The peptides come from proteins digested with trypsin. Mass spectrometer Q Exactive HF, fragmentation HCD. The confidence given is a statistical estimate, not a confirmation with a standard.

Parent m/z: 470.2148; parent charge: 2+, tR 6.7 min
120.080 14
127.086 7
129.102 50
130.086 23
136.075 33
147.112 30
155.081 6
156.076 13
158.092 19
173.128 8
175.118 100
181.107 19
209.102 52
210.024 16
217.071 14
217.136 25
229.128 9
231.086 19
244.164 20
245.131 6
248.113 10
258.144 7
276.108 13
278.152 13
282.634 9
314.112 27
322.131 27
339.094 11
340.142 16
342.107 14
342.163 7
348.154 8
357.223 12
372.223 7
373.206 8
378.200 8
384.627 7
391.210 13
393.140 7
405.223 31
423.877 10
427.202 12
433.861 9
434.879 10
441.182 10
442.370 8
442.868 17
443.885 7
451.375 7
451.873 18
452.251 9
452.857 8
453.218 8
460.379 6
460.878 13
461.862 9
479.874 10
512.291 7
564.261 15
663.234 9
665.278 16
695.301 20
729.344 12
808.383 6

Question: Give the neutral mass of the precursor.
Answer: 938.415 Da, which is the difference m/z − 1.00728 multiplied by 2.

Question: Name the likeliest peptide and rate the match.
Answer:
1. MLMHHDR - secure

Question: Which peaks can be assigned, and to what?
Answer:
ion	m/z
y1-NH3	158.09
y1	175.12
a2	217.14
b2	245.13
b4-H2O++	248.11
y4++	282.63
y5++	348.15
y3	427.20
y4	564.26
y5	695.30
y6	808.38